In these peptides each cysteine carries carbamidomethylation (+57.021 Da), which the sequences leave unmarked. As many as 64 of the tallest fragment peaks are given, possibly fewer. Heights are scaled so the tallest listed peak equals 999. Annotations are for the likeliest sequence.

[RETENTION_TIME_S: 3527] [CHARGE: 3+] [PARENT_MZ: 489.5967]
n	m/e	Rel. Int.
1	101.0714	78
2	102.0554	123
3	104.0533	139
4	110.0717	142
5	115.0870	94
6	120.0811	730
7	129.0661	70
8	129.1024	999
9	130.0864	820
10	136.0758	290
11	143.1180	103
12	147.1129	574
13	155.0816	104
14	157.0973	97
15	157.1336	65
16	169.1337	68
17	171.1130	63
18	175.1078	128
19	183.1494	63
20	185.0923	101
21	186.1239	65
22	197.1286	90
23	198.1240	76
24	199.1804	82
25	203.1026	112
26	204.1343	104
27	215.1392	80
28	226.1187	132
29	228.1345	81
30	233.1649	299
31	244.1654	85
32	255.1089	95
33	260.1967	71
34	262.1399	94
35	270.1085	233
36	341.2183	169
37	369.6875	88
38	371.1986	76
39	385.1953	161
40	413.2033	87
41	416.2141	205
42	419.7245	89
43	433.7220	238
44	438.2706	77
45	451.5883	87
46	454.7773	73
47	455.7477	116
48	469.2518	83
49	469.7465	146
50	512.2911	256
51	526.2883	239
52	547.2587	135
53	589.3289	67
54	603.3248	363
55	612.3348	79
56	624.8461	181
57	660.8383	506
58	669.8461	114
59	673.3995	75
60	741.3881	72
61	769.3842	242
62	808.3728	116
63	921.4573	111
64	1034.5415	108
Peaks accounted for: 147.1129 is y1 | 262.1399 is y2 | 416.2141 is y4 | 369.6875 is b5++ | 413.2033 is b6++ | 469.7465 is b7++ | 526.2883 is b8++ | 603.3248 is b10++ | 660.8383 is b11++ | 129.1024 is y1-H2O | 130.0864 is y1-NH3 | 255.1089 is b2-NH3 | 808.3728 is b6-NH3 | 921.4573 is b7-NH3 | 1034.5415 is b8-NH3 | 155.0816 is int. PG | 270.1085 is int. PGD | 120.0811 is F immonium | 136.0758 is Y immonium
Putative peptide: DRFYRSILPGDK
Estimated probability: 99%
Modified residues: none
Precursor error: +0.3 ppm
Matched intensity: 54%
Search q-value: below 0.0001

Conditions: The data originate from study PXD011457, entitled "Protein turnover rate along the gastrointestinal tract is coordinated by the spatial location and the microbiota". The sample was sourced from Mus musculus. Protein cleavage by trypsin. Fragmentation was done with HCD.